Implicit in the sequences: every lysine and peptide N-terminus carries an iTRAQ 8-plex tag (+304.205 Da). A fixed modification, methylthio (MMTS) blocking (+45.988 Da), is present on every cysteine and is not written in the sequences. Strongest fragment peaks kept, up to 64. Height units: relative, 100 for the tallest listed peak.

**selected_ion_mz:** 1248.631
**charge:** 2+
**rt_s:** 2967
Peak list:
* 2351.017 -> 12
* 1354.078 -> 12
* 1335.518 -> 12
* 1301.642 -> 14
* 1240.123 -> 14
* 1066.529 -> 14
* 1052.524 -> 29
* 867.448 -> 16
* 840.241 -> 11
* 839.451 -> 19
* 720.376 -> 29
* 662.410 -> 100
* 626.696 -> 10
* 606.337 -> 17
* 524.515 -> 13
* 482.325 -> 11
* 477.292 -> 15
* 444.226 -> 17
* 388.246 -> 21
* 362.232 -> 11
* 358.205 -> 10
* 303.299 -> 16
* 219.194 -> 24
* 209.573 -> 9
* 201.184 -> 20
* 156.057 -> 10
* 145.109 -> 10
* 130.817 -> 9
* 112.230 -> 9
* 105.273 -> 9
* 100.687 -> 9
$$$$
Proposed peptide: TAENFANFTGEQGYPGGK
Probability correct: 90%
PTMs: only the fixed ones
Formula: C97[13C]14H166N28[15N]2O35
Intensity explained: 45%
Bonds covered: 6 of 17
From protein: Chlorophyll a-b binding protein, chloroplastic (LOC123189406, W5AY52)
Position in protein: 178-195
Ion assignments: 662.410 [y4+], 720.376 [b4+], 1052.524 [b7+], 839.451 [a5+], 606.337 [b3+], 867.448 [b5+], 477.292 [b2+], 1240.123 [p-NH3++]

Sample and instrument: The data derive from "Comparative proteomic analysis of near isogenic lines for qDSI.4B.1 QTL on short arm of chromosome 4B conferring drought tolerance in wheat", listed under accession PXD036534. Sample source (organism): Triticum aestivum. Near-isogenic wheat lines differing at the drought tolerance QTL qDSI.4B.1 on chromosome 4BS (tolerant versus susceptible isolines) were grown under well-watered or drought stress conditions, and flag leaves were sampled 7 days after anthesis. Leaf proteomes were compared by iTRAQ 8-plex labelling to find proteins behind the tolerance, with three biological replicates. Sample details: strain: near-isogenic line pair qDSI.4B.1-8; material: flag leaf; time: 7 days after anthesis; fraction: 8. The enzyme used for digestion was trypsin. Acquisition was done on Q Exactive HF.